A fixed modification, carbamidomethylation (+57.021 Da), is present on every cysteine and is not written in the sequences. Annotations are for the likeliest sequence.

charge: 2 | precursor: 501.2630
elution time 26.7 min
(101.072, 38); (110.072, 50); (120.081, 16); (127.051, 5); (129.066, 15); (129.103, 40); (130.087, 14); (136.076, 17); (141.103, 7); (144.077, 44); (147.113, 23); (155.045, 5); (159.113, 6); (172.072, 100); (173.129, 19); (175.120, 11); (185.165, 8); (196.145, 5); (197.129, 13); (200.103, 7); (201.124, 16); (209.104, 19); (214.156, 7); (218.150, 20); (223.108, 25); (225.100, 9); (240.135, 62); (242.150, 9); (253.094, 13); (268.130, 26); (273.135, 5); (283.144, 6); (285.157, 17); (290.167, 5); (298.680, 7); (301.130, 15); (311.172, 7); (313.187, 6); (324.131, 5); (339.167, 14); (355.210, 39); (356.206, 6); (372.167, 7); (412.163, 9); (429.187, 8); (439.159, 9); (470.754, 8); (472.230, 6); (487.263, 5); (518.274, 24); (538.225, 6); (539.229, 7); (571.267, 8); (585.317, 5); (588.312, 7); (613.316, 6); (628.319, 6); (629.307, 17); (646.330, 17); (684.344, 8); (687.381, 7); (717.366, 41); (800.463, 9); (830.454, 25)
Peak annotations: 147.113: y(1) +K; 218.150: y(2) +A; 355.210: y(3) +H; 518.274: y(4) +Y; 646.330: y(5) +Q; 717.366: y(6) +A; 830.454: y(7) +L; 172.072: b(1) +(+43.01)-Q; 285.157: b(2) +L; 129.103: y(1)-18; 130.087: y(1)-17; 201.124: y(2)-17; 268.130: b(2)-17; 339.167: b(3)-17; 629.307: b(5)-18; 144.077: a(1); 200.103: internal AQ; 209.104: internal HA; 273.135: internal YH-28; 301.130: internal YH; 313.187: internal LAQ; 372.167: internal YHA; 429.187: internal QYH; 101.072: Q immonium; 110.072: H immonium; 136.076: Y immonium
Top candidate: (+43.01)-QLAQYHAK [99%]
Chemical formula: C44H68N14O13 | Matched intensity: 63% | Backbone bonds with an ion: 7 of 7 | Protein match: 26S proteasome non-ATPase regulatory subunit 2 (PSMD2, Q13200) | Species: Homo sapiens | Neutral mass: 1000.511 Da

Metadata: Sample source (organism): Homo sapiens. Recorded for this sample: material: liver tissue; method: LC-MS/MS, Q Exactive HF. The proteins had been digested by trypsin. Method used for fragmentation: HCD.